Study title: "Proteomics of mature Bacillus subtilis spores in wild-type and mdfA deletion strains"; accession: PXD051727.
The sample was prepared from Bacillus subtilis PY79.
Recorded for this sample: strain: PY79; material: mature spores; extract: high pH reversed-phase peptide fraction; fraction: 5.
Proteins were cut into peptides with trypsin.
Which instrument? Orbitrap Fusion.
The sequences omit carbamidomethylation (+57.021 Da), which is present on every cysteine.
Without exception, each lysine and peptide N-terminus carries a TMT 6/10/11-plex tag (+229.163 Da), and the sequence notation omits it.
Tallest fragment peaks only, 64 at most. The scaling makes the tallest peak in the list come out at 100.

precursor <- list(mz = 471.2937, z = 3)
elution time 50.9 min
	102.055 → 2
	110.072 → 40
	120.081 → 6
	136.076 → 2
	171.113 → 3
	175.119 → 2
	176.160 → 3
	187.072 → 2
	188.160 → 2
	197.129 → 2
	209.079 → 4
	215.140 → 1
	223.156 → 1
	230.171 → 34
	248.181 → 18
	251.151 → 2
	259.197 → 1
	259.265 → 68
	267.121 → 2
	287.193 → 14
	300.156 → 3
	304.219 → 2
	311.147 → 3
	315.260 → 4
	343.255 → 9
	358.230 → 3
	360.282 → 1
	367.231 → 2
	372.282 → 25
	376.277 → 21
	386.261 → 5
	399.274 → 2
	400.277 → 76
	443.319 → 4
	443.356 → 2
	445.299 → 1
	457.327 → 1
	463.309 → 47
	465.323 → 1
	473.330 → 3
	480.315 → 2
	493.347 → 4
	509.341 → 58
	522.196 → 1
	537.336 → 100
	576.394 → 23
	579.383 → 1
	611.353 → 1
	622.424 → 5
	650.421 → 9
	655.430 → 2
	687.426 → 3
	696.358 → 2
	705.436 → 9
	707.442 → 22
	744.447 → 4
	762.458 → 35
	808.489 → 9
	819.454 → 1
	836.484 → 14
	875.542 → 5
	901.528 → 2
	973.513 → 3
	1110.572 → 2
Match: GLHLGELSK 99%
Precursor error: -0.5 ppm
Share of listed intensity explained: 76%
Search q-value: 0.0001
Taxon: Bacillus subtilis
Stretches of unproven order: none
Assignments: {"immonium E": 102.055, "immonium H": 110.072, "internal LG": 171.113, "internal GE": 187.072, "y2-H2O++": 223.156, "intact tag": 230.171, "internal LH": 251.151, "a1+": 259.197, "b1+": 287.193, "internal LGE": 300.156, "a2+": 372.282, "y1+": 376.277, "b2+": 400.277, "y2-H2O+": 445.299, "y2+": 463.309, "a3+": 509.341, "b3+": 537.336, "y3+": 576.394, "a4+": 622.424, "b4+": 650.421, "y4-H2O+": 687.426, "y4+": 705.436, "b5+": 707.442, "y5-H2O+": 744.447, "y5+": 762.458, "a6+": 808.489, "b6+": 836.484, "y6+": 875.542}